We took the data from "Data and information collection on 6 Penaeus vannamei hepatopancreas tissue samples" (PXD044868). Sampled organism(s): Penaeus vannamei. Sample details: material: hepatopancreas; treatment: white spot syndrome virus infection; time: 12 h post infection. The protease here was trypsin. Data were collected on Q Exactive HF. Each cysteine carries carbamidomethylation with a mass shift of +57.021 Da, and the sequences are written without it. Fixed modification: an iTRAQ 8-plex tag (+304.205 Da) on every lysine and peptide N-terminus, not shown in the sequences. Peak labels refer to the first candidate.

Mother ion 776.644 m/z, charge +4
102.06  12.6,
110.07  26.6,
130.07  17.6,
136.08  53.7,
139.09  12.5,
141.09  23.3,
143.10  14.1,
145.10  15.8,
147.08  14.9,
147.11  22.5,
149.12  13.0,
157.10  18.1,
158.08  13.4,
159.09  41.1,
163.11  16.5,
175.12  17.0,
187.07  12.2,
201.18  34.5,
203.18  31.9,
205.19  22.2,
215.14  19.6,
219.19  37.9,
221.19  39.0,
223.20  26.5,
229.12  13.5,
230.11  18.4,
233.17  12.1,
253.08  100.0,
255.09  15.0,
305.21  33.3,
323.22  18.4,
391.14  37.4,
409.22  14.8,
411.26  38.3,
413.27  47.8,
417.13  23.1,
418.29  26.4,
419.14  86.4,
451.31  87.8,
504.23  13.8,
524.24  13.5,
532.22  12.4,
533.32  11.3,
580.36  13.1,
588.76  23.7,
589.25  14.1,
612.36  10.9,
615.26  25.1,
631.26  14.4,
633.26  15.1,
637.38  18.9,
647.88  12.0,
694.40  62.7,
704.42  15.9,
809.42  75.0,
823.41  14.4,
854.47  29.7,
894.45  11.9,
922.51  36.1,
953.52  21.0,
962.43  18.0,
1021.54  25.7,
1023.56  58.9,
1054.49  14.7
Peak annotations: y1 +R (175.12) | y3 +FS (409.22) | y4 +D (524.24) | y6 +WI (823.41) | y7 +A (894.45) | y8 +C (1054.49) | b5²⁺ (612.36) | b6²⁺ +A (647.88) | b7²⁺ +L (704.42) | b10²⁺ +GEN (854.47) | immonium E (102.06) | immonium W (159.09)
Best candidate: EDIKEALGENVDQCAWIDFSR (prob. 90%)
Share of listed intensity explained: 12%; Backbone bonds with an ion: 10 of 20; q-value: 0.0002; Source protein: Putative la protein-like (C7M84_008248, A0A3R7R0A4); Taxon: Penaeus vannamei; Measured neutral mass: 3102.547 Da